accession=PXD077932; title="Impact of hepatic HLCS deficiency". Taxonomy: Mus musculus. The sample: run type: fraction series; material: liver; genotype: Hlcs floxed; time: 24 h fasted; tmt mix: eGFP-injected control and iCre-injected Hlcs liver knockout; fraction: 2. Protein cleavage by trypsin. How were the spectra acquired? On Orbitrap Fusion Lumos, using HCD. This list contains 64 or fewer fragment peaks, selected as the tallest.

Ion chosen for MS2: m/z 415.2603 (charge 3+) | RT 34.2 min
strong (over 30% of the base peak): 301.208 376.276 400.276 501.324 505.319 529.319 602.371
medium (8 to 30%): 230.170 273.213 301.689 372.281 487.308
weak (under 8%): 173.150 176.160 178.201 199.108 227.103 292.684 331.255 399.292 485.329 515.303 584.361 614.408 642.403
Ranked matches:
1) [TMT6plex]-AVEIPEK[TMT6plex] (90%)
2) [TMT6plex]-AVELPEK[TMT6plex] (10%)
I/L variants: identical fragment masses.
PTMs: a TMT 6/10/11-plex tag on the N-terminus and a TMT 6/10/11-plex tag on K7
Elemental formula: C51[13C]8H100N10[15N]2O16
Calculated monoisotopic mass: 1242.7589 Da
Bond coverage: 6 of 6
Order not fixed by the main ion series: none
Marked peaks (best match): y1 = 376.276 | y2 = 505.319 | y3 = 602.371 | y3++ = 301.689 | b1 = 301.208 | b2 = 400.276 | b3 = 529.319 | b4 = 642.403 | y2-H2O = 487.308 | y3-H2O = 584.361 | y3-H2O++ = 292.684 | a1 = 273.213 | a2 = 372.281 | a3 = 501.324 | a4 = 614.408 | internal PE-CO = 199.108 | internal PE = 227.103 | intact tag = 230.170